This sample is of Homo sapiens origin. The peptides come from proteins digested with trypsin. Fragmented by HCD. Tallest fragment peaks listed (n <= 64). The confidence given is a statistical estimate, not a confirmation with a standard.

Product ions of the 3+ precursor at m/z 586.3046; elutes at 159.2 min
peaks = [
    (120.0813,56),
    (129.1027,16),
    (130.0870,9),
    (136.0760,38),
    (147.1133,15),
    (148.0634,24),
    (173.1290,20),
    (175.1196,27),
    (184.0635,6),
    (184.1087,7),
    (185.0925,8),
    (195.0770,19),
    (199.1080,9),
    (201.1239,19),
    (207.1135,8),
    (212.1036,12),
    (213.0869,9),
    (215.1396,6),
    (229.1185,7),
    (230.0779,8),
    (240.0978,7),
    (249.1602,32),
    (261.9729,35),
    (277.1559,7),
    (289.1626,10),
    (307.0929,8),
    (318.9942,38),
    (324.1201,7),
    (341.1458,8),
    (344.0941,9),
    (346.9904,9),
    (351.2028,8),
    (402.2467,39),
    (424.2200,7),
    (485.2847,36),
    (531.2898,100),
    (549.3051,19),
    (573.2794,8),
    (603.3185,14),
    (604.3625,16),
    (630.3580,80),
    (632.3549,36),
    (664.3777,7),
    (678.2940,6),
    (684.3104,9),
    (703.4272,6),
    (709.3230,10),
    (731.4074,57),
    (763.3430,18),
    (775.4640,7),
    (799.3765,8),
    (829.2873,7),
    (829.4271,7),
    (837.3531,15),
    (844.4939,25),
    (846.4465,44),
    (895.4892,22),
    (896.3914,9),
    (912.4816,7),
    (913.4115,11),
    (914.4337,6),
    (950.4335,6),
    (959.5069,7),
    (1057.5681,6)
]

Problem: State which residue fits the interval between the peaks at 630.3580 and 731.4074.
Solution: Spacing 101.0494 -> threonine (T), residue mass 101.0477.

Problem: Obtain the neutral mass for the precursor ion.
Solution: It comes to 1755.892 Da, via (m/z − 1.00728) × 3.

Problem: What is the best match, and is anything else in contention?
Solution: NPEGRFPDLTVELNR
Confidence in the match: secure

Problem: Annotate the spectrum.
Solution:
imm(F) 120.08
internal-TV-CO 173.13
y1 175.12
a2 184.11
internal-PD-CO 185.09
b2-NH3 195.08
internal-TV 201.12
b2 212.10
internal-PD 213.09
internal-LT 215.14
internal-DL 229.12
y2 289.16
b3-NH3 324.12
b3 341.15
y3 402.25
y4 531.29
y5 630.36
b6-NH3 684.31
y6 731.41
y7 844.49
b8-NH3 896.39
b8 913.41

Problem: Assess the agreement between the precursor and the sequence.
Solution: The calculated m/z comes out at 586.3041, for an error of +0.9 ppm.

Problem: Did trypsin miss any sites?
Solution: 1 (after R5).

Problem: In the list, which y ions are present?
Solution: y1, y2, y3, y4, y5, y6 and y7.

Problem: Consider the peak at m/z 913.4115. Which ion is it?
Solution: m/z 913.4115: b8, the first 8 residues (NPEGRFPD), charge 1+.